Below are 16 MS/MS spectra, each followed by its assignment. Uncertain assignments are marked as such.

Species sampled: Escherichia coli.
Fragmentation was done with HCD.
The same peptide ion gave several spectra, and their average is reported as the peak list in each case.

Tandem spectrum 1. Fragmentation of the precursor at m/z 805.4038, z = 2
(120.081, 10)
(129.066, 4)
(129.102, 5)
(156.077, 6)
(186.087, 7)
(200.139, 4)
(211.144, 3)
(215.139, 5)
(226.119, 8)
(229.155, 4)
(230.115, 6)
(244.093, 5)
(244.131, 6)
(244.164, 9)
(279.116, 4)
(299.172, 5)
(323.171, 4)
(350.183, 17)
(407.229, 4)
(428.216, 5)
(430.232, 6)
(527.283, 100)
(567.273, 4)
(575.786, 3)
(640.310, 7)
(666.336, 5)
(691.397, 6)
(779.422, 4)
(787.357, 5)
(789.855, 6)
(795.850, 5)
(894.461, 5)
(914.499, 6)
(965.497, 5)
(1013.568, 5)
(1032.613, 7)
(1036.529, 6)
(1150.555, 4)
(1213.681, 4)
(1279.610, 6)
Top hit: AMVQHVIDAANELGAA (firm, 99%)
Organism: Escherichia coli | Residues whose order the peaks leave open: A1-H5, L13-A16
What each peak is:
640.310,b12++
1036.529,b10
1279.610,b12
965.497,b9
894.461,b8
666.336,b6
567.273,b5
779.422,b7
1150.555,b11
575.786,b11++

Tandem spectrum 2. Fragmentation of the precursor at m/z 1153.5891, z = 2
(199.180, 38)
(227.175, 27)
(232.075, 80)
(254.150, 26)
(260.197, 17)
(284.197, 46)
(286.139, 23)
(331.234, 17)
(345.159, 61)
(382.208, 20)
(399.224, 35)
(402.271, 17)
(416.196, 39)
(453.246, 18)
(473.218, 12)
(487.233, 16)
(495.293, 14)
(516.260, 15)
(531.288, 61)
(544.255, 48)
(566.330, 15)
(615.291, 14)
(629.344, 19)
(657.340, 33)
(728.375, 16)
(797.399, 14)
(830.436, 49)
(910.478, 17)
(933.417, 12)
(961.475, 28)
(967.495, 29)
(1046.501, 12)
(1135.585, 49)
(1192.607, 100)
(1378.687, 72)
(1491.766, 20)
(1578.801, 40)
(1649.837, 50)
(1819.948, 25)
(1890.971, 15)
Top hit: AC[+57.0215]IAAGIASLWGPAHGGANEAALK (firm, 99%)
Organism: Escherichia coli | Residues whose order the peaks leave open: A1-C2, P13-A14, G16-E20, L23-K24
What each peak is:
1192.607,y13
232.075,b2
1378.687,y14
345.159,b3
1649.837,y17
1135.585,y12
830.436,y9
544.255,b6
1578.801,y16
416.196,b4
657.340,b7
967.495,y10
1819.948,y19
1491.766,y15
629.344,a7
331.234,y3
910.478,y19++
402.271,y4
260.197,y2
728.375,b8
487.233,b5
1890.971,y20
516.260,a6
797.399,b9-H2O

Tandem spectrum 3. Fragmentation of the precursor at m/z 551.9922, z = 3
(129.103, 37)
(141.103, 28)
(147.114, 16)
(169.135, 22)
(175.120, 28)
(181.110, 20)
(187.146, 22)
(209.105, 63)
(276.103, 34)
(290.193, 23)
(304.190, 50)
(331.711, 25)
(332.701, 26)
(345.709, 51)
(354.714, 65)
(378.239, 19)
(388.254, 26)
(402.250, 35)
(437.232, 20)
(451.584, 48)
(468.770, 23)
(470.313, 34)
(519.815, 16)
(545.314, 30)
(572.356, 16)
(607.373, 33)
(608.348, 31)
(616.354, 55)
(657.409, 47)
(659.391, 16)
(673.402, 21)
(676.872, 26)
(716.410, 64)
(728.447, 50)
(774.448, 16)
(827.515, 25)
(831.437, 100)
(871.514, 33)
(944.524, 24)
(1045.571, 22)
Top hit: AHKLHPVAALPGLAMK (good, 90%)
Organism: Escherichia coli | Residues whose order the peaks leave open: A1-H2, L4-V7, A8-L10, P11-M15
What each peak is:
209.105,b2
616.354,y6
129.103,y1-H2O
871.514,y9
181.110,a2
147.114,y1
519.815,b10++
659.391,y13++

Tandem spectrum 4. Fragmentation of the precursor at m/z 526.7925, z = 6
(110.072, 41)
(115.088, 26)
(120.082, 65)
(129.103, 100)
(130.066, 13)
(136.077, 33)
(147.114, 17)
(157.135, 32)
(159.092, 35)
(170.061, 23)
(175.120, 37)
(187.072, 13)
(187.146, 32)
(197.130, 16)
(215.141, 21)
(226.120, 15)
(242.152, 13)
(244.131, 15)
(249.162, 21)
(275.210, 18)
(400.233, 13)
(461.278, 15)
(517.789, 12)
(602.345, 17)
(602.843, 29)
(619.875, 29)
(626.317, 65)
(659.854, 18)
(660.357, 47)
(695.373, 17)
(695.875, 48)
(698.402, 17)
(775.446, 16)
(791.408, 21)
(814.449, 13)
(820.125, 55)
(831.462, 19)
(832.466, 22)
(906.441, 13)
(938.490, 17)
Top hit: AAIADGAKPSDLNRPGHVFPLRAQAGGVLTR (tentative, 60%)
What each peak is:
120.082,immonium F
820.125,y23+++
110.072,immonium H
175.120,y1
619.875,y12++
115.088,a2

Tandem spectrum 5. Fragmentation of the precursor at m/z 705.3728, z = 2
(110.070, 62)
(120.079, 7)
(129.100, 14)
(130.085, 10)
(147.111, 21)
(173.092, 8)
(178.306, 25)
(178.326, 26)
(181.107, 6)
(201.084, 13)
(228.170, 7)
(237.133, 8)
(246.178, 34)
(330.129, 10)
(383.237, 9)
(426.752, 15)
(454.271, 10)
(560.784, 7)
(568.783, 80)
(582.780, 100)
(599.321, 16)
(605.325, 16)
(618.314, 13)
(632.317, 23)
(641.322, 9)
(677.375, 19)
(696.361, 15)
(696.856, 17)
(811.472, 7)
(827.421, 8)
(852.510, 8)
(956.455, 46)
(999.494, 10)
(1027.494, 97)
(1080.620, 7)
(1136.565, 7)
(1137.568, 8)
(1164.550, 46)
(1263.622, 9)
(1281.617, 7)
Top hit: AEELDRLEAHVK (firm, 99%)
Organism: Escherichia coli | Residues whose order the peaks leave open: A1-E2, L4-D5, R6-L7
What each peak is:
582.780,b10++
1027.494,b9
110.070,immonium H
956.455,b8
1164.550,b10
246.178,y2
632.317,b11++
147.111,y1
696.856,parent-NH3++
605.325,y10++
696.361,parent-H2O++
426.752,y7++
129.100,y1-H2O
201.084,b2
454.271,y4
130.085,y1-NH3
999.494,a9
330.129,b3
383.237,y3
1263.622,b11
1137.568,a10 M+1
173.092,a2
237.133,HV internal
852.510,y7
827.421,b7
1080.620,y9
228.170,y2-H2O
1136.565,a10

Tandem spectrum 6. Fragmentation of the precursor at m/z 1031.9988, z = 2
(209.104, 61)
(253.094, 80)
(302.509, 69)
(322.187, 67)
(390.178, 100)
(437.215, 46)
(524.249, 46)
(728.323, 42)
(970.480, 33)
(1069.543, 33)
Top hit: ALHDSFGIEVGTMTTIHAY (good, 90%)
Residues whose order the peaks leave open: A1-H3, F6-G7, I8-E9, G11-I16, H17-Y19
What each peak is:
390.178,y3
253.094,HD internal
322.187,b3
209.104,HA internal
524.249,b5
437.215,b4
728.323,b7
970.480,b9
1069.543,b10

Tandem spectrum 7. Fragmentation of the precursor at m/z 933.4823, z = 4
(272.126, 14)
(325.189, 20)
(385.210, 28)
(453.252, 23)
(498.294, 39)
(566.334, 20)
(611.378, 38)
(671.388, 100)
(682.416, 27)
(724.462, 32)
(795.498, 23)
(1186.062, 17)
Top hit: AAELLLLAPGAVQIFYGDESSRPFGPTGSDPLQGTR (tentative, 60%)
What each peak is:
671.388,y6
498.294,b5
611.378,b6
724.462,b7
385.210,b4
795.498,b8
453.252,PGAVQ internal
566.334,PGAVQI internal
325.189,PGAV internal
1186.062,y22++
272.126,b3

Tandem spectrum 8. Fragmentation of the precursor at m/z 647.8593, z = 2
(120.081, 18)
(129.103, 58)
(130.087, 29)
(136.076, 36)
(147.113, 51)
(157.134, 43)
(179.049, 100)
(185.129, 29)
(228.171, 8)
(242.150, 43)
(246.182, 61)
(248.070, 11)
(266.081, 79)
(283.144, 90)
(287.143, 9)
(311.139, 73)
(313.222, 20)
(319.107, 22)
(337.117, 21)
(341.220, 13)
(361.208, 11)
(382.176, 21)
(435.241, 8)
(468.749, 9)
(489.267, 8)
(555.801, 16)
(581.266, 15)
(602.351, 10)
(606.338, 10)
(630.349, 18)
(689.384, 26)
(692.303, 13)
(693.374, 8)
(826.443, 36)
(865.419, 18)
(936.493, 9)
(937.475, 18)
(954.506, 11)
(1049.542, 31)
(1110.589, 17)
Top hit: ALGVQHSLQDVK (firm, 99%)
Residues whose order the peaks leave open: A1-L2
What each peak is:
246.182,y2
129.103,y1-H2O
147.113,y1
242.150,b3
157.134,a2
826.443,y7
1049.542,b10
185.129,b2
130.087,y1-NH3
689.384,y6
313.222,a4
937.475,y8-NH3
1110.589,y10
555.801,y10++
341.220,b4
954.506,y8
361.208,y3
606.338,b6
602.351,y5
468.749,y8-H2O++
936.493,y8-H2O
228.171,y2-H2O
489.267,y4
693.374,b7

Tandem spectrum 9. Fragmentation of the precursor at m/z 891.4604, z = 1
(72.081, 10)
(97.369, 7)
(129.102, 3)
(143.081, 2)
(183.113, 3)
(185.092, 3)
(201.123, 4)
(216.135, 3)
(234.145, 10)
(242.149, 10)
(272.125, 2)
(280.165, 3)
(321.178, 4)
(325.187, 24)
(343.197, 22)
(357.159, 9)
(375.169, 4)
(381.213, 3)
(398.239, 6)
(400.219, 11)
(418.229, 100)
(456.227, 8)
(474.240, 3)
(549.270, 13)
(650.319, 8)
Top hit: AAVTMPSSK (firm, 99%)
Organism: Escherichia coli | Residues whose order the peaks leave open: S8-K9
What each peak is:
418.229,y4
325.187,b4-H2O
343.197,b4
549.270,y5
400.219,y4-H2O
234.145,y2
242.149,b3
72.081,immonium V
650.319,y6
456.227,b5-H2O
321.178,y3
201.123,VT internal
474.240,b5
129.102,y1-H2O
216.135,y2-H2O
185.092,PS internal
183.113,VT-H2O internal
272.125,PSS internal
143.081,b2

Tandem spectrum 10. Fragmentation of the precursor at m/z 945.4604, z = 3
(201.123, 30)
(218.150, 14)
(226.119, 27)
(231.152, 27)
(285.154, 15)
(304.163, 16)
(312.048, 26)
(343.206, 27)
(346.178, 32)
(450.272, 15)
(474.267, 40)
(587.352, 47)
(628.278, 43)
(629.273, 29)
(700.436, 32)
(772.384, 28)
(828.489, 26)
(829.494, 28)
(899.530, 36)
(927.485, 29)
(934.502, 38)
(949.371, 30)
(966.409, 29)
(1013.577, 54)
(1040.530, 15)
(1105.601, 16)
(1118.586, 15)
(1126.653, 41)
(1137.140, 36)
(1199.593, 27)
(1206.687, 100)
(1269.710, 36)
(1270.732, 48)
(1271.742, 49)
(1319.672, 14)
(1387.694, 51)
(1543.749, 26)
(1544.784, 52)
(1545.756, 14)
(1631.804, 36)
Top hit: ALYC[+57.0215]TEN[+0.9840]NPPFDN[+0.9840]GLLNAQLLQQAK (tentative, 50%); alternatively ALYC[+57.0215]TENN[+0.9840]PPFDN[+0.9840]GLLNAQLLQQAK (speculative, 35%)
Organism: Escherichia coli
What each peak is, assuming the first:
1013.577,y9
587.352,y5
1126.653,y10
474.267,y4
934.502,y17++
899.530,y8
700.436,y6
201.123,y2-NH3
949.371,b8-H2O
828.489,y7
450.272,y8++
1040.530,y19-NH3++
218.150,y2

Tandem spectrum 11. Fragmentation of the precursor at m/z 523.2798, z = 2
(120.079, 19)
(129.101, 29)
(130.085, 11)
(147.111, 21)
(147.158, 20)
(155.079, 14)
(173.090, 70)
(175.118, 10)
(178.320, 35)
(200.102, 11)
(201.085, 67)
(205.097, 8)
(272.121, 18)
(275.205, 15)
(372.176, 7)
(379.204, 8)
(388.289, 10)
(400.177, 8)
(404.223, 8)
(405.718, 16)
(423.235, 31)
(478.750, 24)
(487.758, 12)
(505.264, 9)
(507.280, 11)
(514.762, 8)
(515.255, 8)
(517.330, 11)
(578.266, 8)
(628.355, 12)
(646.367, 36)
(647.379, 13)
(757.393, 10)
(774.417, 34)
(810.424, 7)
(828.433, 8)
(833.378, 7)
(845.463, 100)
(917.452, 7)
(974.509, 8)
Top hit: AEAQEELKK (firm, 99%)
Organism: Escherichia coli | Residues whose order the peaks leave open: none
What each peak is:
845.463,y7
173.090,a2
201.085,b2
646.367,y5
774.417,y6
423.235,y7++
129.101,y1-H2O
478.750,y8-H2O++
147.111,y1
272.121,b3
275.205,y2
647.379,y5 M+1
487.758,y8++
628.355,y5-H2O
517.330,y4
130.085,y1-NH3
200.102,AQ internal
757.393,y6-NH3
388.289,y3
515.255,parent-NH3++ M+1
828.433,y7-NH3
379.204,y6-NH3++
514.762,parent-NH3++
974.509,y8
400.177,b4
372.176,EEL internal

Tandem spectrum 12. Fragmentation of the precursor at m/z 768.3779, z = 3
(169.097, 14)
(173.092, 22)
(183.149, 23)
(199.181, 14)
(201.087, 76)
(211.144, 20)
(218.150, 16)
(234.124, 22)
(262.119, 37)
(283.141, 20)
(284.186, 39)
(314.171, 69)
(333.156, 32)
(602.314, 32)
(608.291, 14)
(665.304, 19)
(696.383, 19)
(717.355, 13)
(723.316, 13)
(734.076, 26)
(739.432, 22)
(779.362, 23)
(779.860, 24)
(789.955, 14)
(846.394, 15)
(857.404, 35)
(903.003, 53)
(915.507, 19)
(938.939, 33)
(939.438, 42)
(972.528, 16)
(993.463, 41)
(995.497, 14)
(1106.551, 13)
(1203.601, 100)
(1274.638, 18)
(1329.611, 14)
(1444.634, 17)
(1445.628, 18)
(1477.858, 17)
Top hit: AELLYGVIDNSDFYRN[+0.9840]DVAK (fair, 70%); alternatively AELLYGVIDN[+0.9840]SDFYRNDVAK (speculative, 20%)
Organism: Escherichia coli
What each peak is, assuming the first:
201.087,b2
314.171,b3
939.438,y16++ M+1
857.404,y15++
938.939,y16++
779.860,y13++ M+1
779.362,y13++
173.092,a2
665.304,y11++
1445.628,y12 M+1
1444.634,y12
218.150,y2
1329.611,y11
608.291,y10++

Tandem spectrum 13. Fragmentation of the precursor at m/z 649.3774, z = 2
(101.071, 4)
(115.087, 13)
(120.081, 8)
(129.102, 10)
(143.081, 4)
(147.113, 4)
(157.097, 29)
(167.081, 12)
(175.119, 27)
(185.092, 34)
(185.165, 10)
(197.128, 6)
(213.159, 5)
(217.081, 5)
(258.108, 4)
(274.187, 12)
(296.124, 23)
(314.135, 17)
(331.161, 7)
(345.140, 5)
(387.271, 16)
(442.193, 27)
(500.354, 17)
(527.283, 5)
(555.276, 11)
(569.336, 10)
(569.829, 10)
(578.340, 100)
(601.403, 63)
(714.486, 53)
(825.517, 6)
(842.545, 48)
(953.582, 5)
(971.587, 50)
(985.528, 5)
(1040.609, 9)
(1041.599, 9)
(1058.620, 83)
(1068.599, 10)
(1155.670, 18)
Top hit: AKLLADDIVPSR (tentative, 60%)
What each peak is:
175.119,y1
985.528,y9

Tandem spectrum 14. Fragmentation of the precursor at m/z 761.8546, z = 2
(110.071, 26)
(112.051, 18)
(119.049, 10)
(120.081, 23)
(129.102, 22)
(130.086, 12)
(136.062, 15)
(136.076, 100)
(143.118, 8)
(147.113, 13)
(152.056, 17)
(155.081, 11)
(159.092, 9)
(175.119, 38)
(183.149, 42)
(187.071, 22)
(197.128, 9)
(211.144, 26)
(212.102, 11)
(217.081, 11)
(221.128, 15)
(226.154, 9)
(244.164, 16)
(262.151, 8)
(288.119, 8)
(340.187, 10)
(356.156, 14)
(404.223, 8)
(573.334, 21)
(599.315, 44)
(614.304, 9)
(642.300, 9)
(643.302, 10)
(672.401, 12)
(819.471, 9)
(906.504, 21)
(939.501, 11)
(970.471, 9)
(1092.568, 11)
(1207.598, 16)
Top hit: AN[+0.9840]EN[+0.9840]GESFVALVDR (firm, 99%)
Residues whose order the peaks leave open: A1-N2, G5-E6, A10-D13
What each peak is:
175.119,y1
120.081,immonium F
187.071,b2
573.334,y5
906.504,y8
1207.598,y11
672.401,y6
1092.568,y10
819.471,y7
288.119,a3

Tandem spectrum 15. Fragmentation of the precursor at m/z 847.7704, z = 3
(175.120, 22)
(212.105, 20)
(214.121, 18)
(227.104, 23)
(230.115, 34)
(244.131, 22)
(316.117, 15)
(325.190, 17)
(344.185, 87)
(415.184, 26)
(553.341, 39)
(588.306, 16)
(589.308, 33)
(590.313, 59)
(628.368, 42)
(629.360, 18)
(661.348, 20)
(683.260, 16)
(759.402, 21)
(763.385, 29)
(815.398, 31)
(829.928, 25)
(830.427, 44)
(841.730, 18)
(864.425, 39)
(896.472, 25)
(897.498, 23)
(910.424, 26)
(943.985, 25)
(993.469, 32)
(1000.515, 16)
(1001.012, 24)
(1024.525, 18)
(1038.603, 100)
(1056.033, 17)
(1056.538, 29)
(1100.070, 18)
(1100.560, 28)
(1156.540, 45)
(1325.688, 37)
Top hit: AASLAQINNPHVAMNIHMPGWLR (good, 90%)
Residues whose order the peaks leave open: A1-S3, A5-Q6, P10-V12, A13-I16, P19-L22
What each peak is:
830.427,y14++ M+1
628.368,y5
1325.688,y11
230.115,b3
1056.538,y18-NH3++ M+1
1100.560,b11-NH3
943.985,y16++
829.928,y14++
896.472,y7
1001.012,y17++ M+1
175.120,y1
759.402,y6
212.105,b3-H2O
629.360,y5 M+1
1100.070,y19++
325.190,b4-H2O
1056.033,y18-NH3++
1000.515,y17++

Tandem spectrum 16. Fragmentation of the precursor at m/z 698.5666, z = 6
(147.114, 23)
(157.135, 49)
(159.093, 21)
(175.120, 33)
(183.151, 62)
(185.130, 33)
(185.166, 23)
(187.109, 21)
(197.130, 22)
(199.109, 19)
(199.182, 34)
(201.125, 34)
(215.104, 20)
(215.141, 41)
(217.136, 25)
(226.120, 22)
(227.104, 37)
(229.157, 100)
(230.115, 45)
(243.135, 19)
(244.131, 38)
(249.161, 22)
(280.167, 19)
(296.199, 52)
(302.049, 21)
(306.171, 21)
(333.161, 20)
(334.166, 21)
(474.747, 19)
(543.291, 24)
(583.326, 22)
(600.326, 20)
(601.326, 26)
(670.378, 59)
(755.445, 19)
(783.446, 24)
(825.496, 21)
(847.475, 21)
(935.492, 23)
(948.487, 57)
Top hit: AIPKEMLPIVDKPMIQYIVDEIVAAGIKEILLVTHASK (tentative, 60%)
What each peak is:
157.135,a2
185.130,b2
543.291,y5
783.446,b7
147.114,y1
197.130,b4-NH3++
825.496,y16++
755.445,y7